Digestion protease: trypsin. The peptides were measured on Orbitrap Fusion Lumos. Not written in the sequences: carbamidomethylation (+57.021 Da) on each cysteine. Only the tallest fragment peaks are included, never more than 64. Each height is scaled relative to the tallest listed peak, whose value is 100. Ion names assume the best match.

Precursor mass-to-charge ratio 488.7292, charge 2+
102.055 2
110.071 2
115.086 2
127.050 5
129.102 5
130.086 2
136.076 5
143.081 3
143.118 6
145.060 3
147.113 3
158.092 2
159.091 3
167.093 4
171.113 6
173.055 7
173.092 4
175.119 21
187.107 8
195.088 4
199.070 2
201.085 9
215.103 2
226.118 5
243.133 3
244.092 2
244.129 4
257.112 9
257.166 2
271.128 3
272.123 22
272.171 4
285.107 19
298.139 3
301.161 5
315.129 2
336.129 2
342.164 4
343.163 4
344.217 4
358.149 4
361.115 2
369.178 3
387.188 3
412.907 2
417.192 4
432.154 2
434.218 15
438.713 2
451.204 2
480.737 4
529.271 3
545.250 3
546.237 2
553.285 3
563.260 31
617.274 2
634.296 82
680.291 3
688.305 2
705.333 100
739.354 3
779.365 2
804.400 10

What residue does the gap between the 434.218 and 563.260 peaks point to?
The distance between the peaks is 129.042, which fits the residue mass of glutamate (E), 129.043.

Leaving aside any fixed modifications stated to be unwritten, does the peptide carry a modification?
Nope.

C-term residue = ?
R, that is, arginine.

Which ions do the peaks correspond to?
  705.333 y6
  634.296 y5
  563.260 y4
  272.123 b3
  175.119 y1
  434.218 y3
  804.400 y7
  201.085 internal AE
  187.107 internal DV-28
  173.055 b2
  171.113 internal VA
  143.118 internal VA-28
  244.129 a3
  417.192 y3-17
  173.092 internal AE-28
  343.163 b4
  145.060 a2
  545.250 y4-18
  143.081 internal AA
  115.086 internal AA-28
  158.092 y1-17
  102.055 Imm-E
  546.237 y4-17
  688.305 y6-17
  361.115 internal AEC
  617.274 y5-17
  215.103 internal DV
  432.154 internal AAEC

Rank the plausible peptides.
GDVAAECVR (confident, 99%)

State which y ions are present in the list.
y1, y3, y4, y5, y6 and y7.

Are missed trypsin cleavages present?
Zero.